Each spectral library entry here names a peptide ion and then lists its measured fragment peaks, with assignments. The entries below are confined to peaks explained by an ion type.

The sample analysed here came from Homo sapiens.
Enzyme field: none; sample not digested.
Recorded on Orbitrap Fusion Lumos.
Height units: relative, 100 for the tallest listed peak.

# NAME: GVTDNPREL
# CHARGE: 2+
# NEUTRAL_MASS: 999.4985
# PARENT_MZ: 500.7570
Peak,m/z (Th),RA,label
1,844.413,100,y7
2,514.298,57,y4
3,129.102,51,a2
4,628.342,46,y5
5,743.368,42,y6
6,157.097,15,b2
7,132.102,7,y1
8,173.128,6,internal-VT-28
9,201.123,5,internal-VT
Est. probability: 99%

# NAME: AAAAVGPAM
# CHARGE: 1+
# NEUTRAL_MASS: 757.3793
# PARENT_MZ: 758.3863
Peak,m/z (Th),RA,label
1,285.155,100,b4
2,318.147,100,y3
3,375.169,92,y4
4,226.118,73,internal-GPA
5,214.119,66,b3
6,169.097,50,internal-PA
7,313.186,39,internal-AAAV
8,325.186,38,internal-AVGP
9,155.081,37,internal-GP
10,257.161,27,a4
11,356.229,21,a5
12,127.087,19,internal-GP-28
13,474.237,17,y5
14,242.149,14,internal-AAV
15,254.150,12,internal-VGP
16,384.224,12,b5
17,143.081,11,b2
18,221.095,11,y2
19,141.102,10,internal-PA-28
20,299.171,5,internal-AAVG
21,357.158,5,y4-18
22,150.058,4,y1
23,538.297,4,b7
Est. probability: 99%